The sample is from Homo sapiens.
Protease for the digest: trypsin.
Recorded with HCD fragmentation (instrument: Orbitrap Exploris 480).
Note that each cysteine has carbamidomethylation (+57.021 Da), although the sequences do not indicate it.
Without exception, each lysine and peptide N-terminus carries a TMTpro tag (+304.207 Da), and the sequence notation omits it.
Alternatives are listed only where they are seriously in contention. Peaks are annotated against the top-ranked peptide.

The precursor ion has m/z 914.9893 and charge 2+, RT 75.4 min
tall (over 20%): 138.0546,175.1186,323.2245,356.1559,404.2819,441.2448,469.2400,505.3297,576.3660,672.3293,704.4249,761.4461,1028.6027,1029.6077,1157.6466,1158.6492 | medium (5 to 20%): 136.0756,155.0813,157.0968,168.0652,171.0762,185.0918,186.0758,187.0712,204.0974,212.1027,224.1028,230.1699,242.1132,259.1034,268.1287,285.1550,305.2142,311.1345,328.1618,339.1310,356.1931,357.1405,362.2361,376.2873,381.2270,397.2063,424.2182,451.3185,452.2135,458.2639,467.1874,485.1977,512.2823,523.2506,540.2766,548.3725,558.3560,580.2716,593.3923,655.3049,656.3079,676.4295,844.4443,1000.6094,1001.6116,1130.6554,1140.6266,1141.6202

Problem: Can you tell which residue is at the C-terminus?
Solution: It is asparagine (N).

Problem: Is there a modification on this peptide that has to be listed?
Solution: None.

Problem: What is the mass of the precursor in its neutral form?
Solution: M = (m/z − 1.00728) × 2 = 1827.964 Da.

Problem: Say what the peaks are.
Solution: 204.10 y(2), 672.33 y(7), 404.28 b(1), 505.33 b(2), 576.37 b(3), 704.42 b(4), 761.45 b(5), 1028.60 b(8), 1157.65 b(9), 187.07 y(2)-17, 655.30 y(7)-17, 558.36 b(3)-18, 1140.63 b(9)-17, 376.29 a(1), 548.37 a(3), 676.43 a(4), 1000.61 a(8), 212.10 internal GPG, 224.10 internal PSG-18, 242.11 internal PSG, 259.10 internal SGN, 285.16 internal GNI, 356.16 internal PSGN, 356.19 internal GNIA, 397.21 internal PGLE, 469.24 internal PSGNI, 540.28 internal PSGNIA, 305.21 tag ion, 1001.61 a(8) isotope, 1029.61 b(8) isotope, 1141.62 b(9)-17 isotope

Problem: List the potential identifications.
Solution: VTAQGPGLEPSGNIAN
Confidence: high

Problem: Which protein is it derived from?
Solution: Filamin-A (FLNA, P21333), residues 384 to 399.